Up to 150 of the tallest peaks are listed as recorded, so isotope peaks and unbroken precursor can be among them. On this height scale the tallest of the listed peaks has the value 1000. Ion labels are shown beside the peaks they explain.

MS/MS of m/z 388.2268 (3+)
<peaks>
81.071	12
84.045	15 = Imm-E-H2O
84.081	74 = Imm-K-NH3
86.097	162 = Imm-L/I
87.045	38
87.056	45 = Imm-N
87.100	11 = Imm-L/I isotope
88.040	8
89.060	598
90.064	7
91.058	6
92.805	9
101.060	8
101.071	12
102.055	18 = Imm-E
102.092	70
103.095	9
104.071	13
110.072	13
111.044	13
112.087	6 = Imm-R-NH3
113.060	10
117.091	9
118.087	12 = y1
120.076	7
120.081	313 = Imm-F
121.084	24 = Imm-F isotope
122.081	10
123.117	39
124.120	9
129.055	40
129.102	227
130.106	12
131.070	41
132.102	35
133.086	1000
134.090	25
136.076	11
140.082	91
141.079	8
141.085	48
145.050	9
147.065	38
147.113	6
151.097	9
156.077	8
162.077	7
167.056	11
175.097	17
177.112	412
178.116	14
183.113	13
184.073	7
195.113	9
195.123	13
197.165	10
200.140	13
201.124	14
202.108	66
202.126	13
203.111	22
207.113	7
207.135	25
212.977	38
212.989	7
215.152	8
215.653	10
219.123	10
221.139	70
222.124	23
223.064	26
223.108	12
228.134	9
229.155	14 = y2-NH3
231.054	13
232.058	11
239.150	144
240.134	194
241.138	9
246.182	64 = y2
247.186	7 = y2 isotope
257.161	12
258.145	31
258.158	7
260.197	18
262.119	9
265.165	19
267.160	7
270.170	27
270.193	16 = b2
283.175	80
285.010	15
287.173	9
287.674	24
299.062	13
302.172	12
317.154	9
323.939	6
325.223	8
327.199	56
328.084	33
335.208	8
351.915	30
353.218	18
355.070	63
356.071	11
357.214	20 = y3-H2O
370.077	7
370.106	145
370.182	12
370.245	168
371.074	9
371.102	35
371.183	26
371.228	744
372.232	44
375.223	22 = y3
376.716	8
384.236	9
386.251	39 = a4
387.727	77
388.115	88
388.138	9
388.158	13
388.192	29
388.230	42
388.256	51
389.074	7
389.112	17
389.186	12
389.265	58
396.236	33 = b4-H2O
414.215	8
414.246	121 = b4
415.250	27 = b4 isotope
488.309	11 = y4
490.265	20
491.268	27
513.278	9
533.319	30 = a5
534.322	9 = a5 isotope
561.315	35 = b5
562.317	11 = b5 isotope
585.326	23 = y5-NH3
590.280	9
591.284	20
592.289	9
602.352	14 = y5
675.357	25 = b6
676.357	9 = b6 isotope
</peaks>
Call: RLGSFNLEKV - 90%
Chemical formula: C52H87N15O15
Calculated monoisotopic mass: 1161.6506 Da
Error: +6.8 ppm
Bond coverage: 7 of 9
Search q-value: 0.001
Source protein: DNA repair protein XRCC4 (XRCC4, Q13426)
Location: 107-116
Neutral mass: 1161.659 Da
Order not fixed by the main ion series: R1-L2, G3-S4

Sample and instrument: Sample organism: Homo sapiens. Sample details: strain: HAP1; material: cultured cells; extract: HLA class I immunopeptides (W6/32 immunoprecipitation). No protease was added before measurement. Measured on Q Exactive HF (HCD).